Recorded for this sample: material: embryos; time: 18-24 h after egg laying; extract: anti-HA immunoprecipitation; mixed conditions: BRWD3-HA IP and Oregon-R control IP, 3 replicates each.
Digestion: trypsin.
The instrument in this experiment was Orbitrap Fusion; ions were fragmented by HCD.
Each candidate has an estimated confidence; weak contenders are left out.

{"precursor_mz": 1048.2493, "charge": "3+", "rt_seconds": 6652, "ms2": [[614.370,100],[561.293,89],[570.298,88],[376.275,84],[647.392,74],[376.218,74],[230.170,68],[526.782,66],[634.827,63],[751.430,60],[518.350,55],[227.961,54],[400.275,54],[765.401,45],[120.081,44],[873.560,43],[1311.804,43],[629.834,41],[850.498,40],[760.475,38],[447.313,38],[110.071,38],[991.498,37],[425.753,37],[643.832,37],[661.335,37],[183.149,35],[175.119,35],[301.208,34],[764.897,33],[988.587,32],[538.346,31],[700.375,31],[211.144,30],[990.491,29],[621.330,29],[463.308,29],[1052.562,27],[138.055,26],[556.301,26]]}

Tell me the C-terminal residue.
Lysine, K.

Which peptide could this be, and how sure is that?
* (tmt)-AVVDHVSDSFLETTTPLLDLIEAAK(tmt) (99%)

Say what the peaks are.
110.07 [imm H], 120.08 [imm F], 183.15 [internal PL-CO], 211.14 [internal PL], 230.17 [cleaved tag], 301.21 [b1], 376.22 [b5(2+)], 376.28 [y1], 400.28 [b2], 425.75 [b6(2+)], 447.31 [y2], 518.35 [y3], 526.78 [b8(2+)], 561.29 [b9-H2O(2+)], 570.30 [b9(2+)], 614.37 [b4], 634.83 [b10-H2O(2+)], 643.83 [b10(2+)], 647.39 [y4], 700.38 [b11(2+)], 751.43 [b5], 760.48 [y5], 764.90 [b12(2+)], 765.40 [b12(2+) isotope], 850.50 [b6], 873.56 [y6], 988.59 [y7], 1052.56 [b8], 1311.80 [y10]

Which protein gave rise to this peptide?
Catenin alpha (alpha-Cat, P35220), residues 388 to 412; it is shared, with other genes numbering 1.

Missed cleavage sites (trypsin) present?
No, none.

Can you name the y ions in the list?
y1, y2, y3, y4, y5, y6, y7 and y10.

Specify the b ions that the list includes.
b1, b2, b4, b5, b6, b8, b9, b10, b11 and b12.